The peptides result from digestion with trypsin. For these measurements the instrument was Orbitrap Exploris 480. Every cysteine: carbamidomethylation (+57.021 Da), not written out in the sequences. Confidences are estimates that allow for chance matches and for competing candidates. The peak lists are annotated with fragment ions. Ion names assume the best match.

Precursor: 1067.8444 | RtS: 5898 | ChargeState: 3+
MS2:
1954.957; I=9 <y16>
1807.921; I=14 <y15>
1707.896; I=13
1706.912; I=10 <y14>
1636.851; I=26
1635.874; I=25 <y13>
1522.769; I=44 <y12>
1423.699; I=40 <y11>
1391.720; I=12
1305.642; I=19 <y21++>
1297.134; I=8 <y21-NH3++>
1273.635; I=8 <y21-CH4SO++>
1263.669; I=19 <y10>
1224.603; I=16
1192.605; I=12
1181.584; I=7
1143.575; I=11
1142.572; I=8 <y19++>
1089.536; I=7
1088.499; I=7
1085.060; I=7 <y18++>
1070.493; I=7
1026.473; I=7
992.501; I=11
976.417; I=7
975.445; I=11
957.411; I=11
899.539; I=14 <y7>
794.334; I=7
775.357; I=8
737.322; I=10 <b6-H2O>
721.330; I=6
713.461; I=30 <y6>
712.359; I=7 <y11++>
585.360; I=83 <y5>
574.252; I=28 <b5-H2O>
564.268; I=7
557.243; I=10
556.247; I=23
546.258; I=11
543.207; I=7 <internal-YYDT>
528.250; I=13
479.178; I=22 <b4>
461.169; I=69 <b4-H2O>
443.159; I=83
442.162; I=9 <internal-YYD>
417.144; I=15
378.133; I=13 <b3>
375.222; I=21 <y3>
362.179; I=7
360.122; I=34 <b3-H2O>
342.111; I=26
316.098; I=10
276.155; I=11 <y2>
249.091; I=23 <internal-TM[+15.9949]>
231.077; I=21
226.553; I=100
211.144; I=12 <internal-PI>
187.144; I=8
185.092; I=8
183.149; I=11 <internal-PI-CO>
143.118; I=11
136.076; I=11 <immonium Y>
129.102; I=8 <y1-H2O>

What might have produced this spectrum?
ETM[+15.9949]TIYYDTLM[+15.9949]TAIVCSNYWKPIVEK
Estimated confidence: very high, 99%

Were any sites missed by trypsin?
There are none.

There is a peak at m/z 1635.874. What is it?
m/z 1635.874 is assigned as y13, that is, the last 13 residues (IVCSNYWKPIVEK), charge 1+.

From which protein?
ABC-type dipeptide transport system, periplasmic component (Ferpe_1462, H9UDD8), residues 149 to 174.

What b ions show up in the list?
b3 and b4.